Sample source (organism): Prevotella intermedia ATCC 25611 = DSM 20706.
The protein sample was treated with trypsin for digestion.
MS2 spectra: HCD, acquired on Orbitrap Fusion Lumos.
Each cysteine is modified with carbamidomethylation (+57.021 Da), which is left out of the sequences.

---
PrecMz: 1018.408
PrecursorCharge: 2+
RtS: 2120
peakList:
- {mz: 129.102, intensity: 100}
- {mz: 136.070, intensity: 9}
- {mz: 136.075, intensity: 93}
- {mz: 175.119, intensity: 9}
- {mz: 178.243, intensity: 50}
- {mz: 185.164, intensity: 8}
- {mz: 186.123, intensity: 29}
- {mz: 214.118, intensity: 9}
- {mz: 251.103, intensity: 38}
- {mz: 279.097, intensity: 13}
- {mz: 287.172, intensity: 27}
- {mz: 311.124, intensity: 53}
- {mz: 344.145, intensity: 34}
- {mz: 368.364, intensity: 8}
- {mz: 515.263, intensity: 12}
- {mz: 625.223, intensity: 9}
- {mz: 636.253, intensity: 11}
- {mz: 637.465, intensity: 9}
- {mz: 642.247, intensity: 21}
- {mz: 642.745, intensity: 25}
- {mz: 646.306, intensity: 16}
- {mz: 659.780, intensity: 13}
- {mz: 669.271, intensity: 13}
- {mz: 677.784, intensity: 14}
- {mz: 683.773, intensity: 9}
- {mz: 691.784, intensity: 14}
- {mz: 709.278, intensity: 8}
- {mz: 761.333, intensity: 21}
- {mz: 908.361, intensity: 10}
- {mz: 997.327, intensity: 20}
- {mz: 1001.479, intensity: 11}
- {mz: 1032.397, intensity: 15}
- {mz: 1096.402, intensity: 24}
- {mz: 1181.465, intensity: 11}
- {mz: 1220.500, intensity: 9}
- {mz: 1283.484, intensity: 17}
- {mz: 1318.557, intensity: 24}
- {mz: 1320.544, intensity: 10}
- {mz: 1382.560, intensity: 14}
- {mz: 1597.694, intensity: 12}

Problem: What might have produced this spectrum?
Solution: TGKPMMDM[Oxidation]M[Oxidation]NNVIDDYE
ID confidence: high, 99%

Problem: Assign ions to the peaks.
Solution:
136.08 → Y immonium
311.12 → y2
344.15 → int IDD
287.17 → b3
642.75 → b11^2 M+1
1318.56 → b12-64
642.25 → b11^2
761.33 → b7
1283.48 → b11
646.31 → b6
1382.56 → b12
691.78 → b12^2
515.26 → b5
636.25 → y5-18
908.36 → b8